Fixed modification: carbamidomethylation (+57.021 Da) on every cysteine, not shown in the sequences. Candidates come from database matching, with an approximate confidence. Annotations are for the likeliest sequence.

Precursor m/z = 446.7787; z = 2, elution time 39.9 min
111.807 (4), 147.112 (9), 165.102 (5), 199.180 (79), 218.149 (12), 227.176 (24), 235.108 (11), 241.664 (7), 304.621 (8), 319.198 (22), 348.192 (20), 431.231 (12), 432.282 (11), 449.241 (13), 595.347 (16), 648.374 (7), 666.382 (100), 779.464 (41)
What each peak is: y1 = 147.112; y2 = 218.149; y3 = 319.198; y4 = 432.282; y5 = 595.347; y6 = 666.382; y7 = 779.464; b2 = 227.176; y6-18 = 648.374; a2 = 199.180; internal-AY = 235.108; internal-LAY = 348.192; internal-AYLT = 449.241
Likeliest peptide: ILAYLTAK
P(correct): 99%
Mods: none; Mass error: -0.1 ppm; Matched intensity: 91%; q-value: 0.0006; Measured neutral mass: 891.543 Da

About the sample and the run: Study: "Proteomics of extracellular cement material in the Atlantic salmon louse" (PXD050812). Species: Lepeophtheirus salmonis. Sample details: material: cement (egg string material); time: adult female; extract: SDS-PAGE gel band at 100 kDa. The peptides come from proteins digested with trypsin. The instrument in this experiment was Orbitrap Eclipse; ions were fragmented by HCD.